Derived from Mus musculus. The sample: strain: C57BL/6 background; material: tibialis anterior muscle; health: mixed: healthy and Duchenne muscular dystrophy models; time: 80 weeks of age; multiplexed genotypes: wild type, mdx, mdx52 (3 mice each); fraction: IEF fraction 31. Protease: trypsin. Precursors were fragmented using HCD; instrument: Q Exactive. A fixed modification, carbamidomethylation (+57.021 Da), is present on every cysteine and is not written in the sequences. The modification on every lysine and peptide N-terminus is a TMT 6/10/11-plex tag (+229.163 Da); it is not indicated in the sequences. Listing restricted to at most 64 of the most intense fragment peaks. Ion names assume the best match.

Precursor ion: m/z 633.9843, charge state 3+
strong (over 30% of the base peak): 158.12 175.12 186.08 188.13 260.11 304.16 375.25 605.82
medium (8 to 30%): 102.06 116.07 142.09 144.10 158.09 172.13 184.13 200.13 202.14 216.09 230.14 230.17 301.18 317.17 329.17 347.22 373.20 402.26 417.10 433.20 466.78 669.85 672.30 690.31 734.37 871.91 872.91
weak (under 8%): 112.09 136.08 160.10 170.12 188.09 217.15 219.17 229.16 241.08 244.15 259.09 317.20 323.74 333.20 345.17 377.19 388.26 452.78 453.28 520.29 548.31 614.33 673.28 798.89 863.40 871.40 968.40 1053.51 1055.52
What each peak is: 175.12 -> y1, 304.16 -> y2, 433.20 -> y3, 690.31 -> y5, 968.40 -> y7, 317.20 -> b1, 402.26 -> b3++, 466.78 -> b4++, 548.31 -> b5++, 605.82 -> b6++, 669.85 -> b7++, 734.37 -> b8++, 798.89 -> b9++, 158.09 -> y1-NH3, 672.30 -> y5-H2O, 673.28 -> y5-NH3, 102.06 -> immonium E, 112.09 -> immonium R-NH3, 136.08 -> immonium Y, 230.17 -> whole tag
Proposed sequence: SKEEYDQEEER
Reliability: high, 99%
Mods: only the fixed ones | Chemical formula: C74[13C]8H128N18[15N]2O31 | Intensity explained: 33% | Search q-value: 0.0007 | Protein: Cilia- and flagella-associated protein 36 (Cfap36, Q8C6E0) | Protein's organism: Mus musculus | Precursor neutral mass: 1898.931 Da | Order not fixed by the main ion series: K2-E3